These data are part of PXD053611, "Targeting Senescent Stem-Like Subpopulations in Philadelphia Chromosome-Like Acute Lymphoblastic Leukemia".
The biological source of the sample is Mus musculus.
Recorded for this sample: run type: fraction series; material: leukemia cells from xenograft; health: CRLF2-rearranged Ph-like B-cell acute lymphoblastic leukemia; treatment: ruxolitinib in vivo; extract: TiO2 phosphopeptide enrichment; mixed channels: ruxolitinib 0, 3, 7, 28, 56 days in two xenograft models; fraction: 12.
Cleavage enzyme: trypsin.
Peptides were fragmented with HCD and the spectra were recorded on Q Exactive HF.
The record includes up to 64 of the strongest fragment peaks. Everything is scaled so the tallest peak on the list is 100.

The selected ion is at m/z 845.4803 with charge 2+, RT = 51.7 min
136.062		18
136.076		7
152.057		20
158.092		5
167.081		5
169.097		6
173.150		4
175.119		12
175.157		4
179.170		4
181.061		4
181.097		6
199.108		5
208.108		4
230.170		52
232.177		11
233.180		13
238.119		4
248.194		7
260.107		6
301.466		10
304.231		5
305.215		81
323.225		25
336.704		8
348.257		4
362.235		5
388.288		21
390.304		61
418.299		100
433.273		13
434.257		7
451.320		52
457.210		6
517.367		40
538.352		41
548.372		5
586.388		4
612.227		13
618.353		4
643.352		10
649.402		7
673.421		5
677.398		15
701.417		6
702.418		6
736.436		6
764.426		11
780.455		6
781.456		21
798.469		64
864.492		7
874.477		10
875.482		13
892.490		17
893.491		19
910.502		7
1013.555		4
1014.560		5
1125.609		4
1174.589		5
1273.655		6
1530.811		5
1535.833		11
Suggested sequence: [+304.2071]-IVC[+57.0215]SQPYSK[+304.2071]
Assignment confidence: confident, 99%
Other candidates: nothing close
Modifications: a TMTpro tag on the N-terminus, carbamidomethylation on C3 and a TMTpro tag on K9; Molecular formula: C63[13C]14H126N14[15N]4O21S; Calculated monoisotopic mass: 1688.9417 Da; Precursor error: +2.6 ppm; Backbone bonds with an ion: 8 of 8; Taxon: Mus musculus; Measured neutral mass: 1688.946 Da; Order not fixed by the main ion series: none
Labelled peaks:
- 418.299: b1
- 305.215: tag ion
- 798.469: y4
- 390.304: a1
- 451.320: y1
- 538.352: y2
- 517.367: b2
- 893.491: b5 isotope
- 892.490: b5
- 677.398: b3
- 764.426: b4
- 874.477: b5-H2O
- 864.492: a5
- 136.076: Imm-Y
- 649.402: a3
- 736.436: a4
- 260.107: VC[+57.0215] internal
- 701.417: y3
- 780.455: y4-H2O
- 1014.560: y6 isotope
- 1013.555: y6